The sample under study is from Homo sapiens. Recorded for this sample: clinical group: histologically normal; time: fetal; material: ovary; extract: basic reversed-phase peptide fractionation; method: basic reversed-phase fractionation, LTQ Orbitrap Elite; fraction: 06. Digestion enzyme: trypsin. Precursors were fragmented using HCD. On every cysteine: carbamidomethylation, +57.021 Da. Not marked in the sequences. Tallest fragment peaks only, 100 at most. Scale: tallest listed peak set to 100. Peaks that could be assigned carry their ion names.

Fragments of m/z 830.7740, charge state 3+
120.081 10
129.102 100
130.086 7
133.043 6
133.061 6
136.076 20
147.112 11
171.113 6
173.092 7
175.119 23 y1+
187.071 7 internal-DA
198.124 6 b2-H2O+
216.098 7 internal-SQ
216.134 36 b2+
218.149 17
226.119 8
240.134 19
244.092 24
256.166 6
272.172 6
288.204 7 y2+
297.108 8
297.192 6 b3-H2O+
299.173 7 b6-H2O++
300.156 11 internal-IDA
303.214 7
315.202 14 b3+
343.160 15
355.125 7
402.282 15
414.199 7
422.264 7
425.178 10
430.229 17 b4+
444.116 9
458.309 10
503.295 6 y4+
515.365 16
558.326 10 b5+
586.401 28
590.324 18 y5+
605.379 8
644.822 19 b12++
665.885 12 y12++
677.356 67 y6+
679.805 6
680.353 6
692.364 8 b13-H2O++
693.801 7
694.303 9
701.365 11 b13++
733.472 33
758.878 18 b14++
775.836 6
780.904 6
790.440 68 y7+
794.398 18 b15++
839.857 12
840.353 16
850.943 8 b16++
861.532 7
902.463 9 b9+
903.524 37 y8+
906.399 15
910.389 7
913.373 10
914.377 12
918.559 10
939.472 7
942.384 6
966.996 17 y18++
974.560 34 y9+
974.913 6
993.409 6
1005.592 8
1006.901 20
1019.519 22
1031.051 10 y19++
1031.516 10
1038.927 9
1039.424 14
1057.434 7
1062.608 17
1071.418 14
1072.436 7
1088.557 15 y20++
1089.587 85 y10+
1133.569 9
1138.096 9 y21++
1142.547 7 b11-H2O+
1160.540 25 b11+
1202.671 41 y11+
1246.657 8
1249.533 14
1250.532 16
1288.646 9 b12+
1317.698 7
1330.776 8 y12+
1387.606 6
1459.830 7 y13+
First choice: SKVDKGSAEEEKIDALLSSSQIR, very strong
Calculated monoisotopic mass: 2489.2973 Da | Precursor error: +1.1 ppm | Matched intensity: 48% | Bond coverage: 17 of 22 | Organism: Homo sapiens